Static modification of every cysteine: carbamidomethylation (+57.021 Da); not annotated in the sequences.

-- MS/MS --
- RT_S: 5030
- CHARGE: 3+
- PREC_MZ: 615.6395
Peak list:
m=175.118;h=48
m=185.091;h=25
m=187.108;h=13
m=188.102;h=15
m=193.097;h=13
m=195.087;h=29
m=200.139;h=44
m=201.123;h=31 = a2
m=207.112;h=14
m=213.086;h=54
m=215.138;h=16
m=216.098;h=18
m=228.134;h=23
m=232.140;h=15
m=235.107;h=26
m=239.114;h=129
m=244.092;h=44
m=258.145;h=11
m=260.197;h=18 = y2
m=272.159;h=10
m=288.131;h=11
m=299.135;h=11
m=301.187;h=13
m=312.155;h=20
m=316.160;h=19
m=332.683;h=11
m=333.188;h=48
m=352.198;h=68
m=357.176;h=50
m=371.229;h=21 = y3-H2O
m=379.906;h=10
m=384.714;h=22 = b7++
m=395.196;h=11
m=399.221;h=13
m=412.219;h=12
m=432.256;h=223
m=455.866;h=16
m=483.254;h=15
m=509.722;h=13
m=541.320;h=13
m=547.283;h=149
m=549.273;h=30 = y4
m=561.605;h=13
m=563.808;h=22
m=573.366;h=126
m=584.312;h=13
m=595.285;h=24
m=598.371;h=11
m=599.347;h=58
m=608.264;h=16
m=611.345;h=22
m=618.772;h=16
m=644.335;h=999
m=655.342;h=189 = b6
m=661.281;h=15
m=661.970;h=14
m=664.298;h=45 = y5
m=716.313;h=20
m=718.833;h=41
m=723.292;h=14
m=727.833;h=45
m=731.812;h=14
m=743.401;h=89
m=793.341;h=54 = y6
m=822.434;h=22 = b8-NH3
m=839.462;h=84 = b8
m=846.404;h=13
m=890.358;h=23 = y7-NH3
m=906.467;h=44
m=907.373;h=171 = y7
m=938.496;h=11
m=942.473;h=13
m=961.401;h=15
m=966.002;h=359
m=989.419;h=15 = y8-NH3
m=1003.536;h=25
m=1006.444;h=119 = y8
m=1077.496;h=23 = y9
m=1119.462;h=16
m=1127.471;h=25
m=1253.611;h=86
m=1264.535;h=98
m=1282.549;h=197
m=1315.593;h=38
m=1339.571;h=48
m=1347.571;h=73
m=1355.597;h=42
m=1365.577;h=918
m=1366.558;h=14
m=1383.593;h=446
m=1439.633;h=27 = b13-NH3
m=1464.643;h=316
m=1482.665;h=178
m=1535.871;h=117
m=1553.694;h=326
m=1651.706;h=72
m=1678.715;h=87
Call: DLKPSNLAVNEDCELK 90%
Intensity explained: 12%; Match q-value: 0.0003; Protein match: Mitogen-activated protein kinase 14 (Mapk14, P70618); Residues: 150-165; Taxon: Rattus norvegicus; Observed mass: 1843.897 Da; Stretches of unproven order: D1-N6, C13-E14, L15-K16
Likely co-fragmented peptide: THIQDNHDGTYTVAYVPDVTGR, 4+, precursor 615.54. Ions: y1 175.118, y2 232.140, b2 239.114, y3 333.188, b3 352.198, y4 432.256, y5 547.283, b5 595.285, y6 644.335, y7 743.401, y8 906.467, b11 1282.549, b12 1383.593, b13 1482.665, b14 1553.694

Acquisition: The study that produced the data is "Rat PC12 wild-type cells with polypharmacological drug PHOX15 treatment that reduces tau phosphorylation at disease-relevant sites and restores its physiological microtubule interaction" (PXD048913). The sample was prepared from Rattus norvegicus. Proteins were digested with trypsin. The spectra were recorded on Q Exactive.